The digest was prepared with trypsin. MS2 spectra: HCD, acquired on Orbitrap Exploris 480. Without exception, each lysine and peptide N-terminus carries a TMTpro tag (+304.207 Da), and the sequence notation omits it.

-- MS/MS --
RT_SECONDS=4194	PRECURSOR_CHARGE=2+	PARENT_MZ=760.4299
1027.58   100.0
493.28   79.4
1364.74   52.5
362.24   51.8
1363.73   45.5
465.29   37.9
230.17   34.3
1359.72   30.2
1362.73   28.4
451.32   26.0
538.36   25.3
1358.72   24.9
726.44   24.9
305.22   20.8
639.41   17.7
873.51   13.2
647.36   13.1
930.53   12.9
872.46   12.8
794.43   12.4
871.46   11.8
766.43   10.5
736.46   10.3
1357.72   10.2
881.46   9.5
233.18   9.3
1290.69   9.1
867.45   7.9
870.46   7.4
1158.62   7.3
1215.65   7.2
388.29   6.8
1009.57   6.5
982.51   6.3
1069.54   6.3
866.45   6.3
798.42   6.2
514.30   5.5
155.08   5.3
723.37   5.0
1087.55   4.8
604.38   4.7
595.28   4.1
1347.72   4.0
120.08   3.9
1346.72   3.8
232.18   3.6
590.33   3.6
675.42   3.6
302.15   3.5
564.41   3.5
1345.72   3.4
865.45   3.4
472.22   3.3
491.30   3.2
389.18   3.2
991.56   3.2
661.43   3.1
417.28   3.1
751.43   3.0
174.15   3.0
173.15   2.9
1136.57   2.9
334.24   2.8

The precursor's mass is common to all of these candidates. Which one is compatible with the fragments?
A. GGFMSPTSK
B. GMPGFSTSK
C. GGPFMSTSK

(B)

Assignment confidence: 0.99
Peak identities: [(120.08, "imm. F"), (155.08, "int PG"), (302.15, "int PGF"), (305.22, "whole tag"), (334.24, "a1"), (362.24, "b1"), (389.18, "int PGFS"), (451.32, "y1"), (465.29, "a2"), (493.28, "b2"), (514.30, "y7++"), (538.36, "y2"), (590.33, "b3"), (639.41, "y3"), (647.36, "b4"), (726.44, "y4"), (751.43, "prec-H2O++"), (766.43, "a5"), (794.43, "b5"), (873.51, "y5"), (881.46, "b6"), (930.53, "y6"), (982.51, "b7"), (1009.57, "y7-H2O"), (1027.58, "y7"), (1069.54, "b8"), (1158.62, "y8")]